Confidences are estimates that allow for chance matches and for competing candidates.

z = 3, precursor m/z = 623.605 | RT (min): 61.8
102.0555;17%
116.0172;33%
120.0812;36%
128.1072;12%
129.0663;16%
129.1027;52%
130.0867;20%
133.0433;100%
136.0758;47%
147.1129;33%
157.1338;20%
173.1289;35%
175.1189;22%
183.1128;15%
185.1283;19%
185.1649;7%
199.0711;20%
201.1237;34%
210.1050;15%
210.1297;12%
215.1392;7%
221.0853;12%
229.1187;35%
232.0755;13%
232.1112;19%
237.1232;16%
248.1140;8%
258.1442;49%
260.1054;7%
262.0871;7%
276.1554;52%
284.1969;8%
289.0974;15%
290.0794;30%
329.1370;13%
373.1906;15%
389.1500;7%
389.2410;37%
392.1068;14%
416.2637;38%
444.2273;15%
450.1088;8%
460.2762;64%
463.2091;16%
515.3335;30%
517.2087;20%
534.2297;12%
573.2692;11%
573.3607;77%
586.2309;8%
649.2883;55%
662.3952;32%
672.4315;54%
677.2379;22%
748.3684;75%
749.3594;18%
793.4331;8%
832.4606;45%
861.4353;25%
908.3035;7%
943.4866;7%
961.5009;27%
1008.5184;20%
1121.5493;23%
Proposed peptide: LDAGC(cam)C(cam)AC(cam)EC(cam)VLAIEK
Match probability: 0.99
PTMs: carbamidomethylation on C5, carbamidomethylation on C6, carbamidomethylation on C8 and carbamidomethylation on C10; Explained intensity: 51%; Backbone bonds with an ion: 11 of 15; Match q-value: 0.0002; Observed mass: 1867.793 Da
Identified fragments:
102.0555;17% [immonium E]
116.0172;33% [n/a]
120.0812;36% [n/a]
128.1072;12% [n/a]
129.0663;16% [n/a]
129.1027;52% [y(1)-H2O]
130.0867;20% [y(1)-NH3]
133.0433;100% [immonium C(cam)]
136.0758;47% [n/a]
147.1129;33% [y(1)]
157.1338;20% [n/a]
173.1289;35% [n/a]
175.1189;22% [n/a]
183.1128;15% [n/a]
185.1283;19% [n/a]
185.1649;7% [n/a]
199.0711;20% [n/a]
201.1237;34% [a(2)]
210.1050;15% [n/a]
210.1297;12% [n/a]
215.1392;7% [n/a]
221.0853;12% [n/a]
229.1187;35% [b(2)]
232.0755;13% [n/a]
232.1112;19% [n/a]
237.1232;16% [n/a]
248.1140;8% [n/a]
258.1442;49% [y(2)-H2O]
260.1054;7% [n/a]
262.0871;7% [n/a]
276.1554;52% [y(2)]
284.1969;8% [int. VLA]
289.0974;15% [int. AGC(cam)]
290.0794;30% [n/a]
329.1370;13% [n/a]
373.1906;15% [int. C(cam)VL]
389.1500;7% [int. EC(cam)V]
389.2410;37% [y(3)]
392.1068;14% [int. C(cam)C(cam)A]
416.2637;38% [n/a]
444.2273;15% [int. C(cam)VLA]
450.1088;8% [int. C(cam)EC(cam)]
460.2762;64% [y(4)]
463.2091;16% [n/a]
515.3335;30% [n/a]
517.2087;20% [b(5)]
534.2297;12% [n/a]
573.2692;11% [n/a]
573.3607;77% [y(5)]
586.2309;8% [n/a]
649.2883;55% [n/a]
662.3952;32% [n/a]
672.4315;54% [y(6)]
677.2379;22% [b(6)]
748.3684;75% [n/a]
749.3594;18% [n/a]
793.4331;8% [n/a]
832.4606;45% [y(7)]
861.4353;25% [n/a]
908.3035;7% [b(8)]
943.4866;7% [y(8)-H2O]
961.5009;27% [y(8)]
1008.5184;20% [n/a]
1121.5493;23% [n/a]

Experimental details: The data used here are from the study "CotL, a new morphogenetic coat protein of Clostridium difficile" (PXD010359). Organism(s): Clostridioides difficile 630. Experimental condition: strain: 630; material: spores; extract: total spore proteins, urea 8 M. Cleaved with trypsin. Instrument: Q Exactive HF, HCD.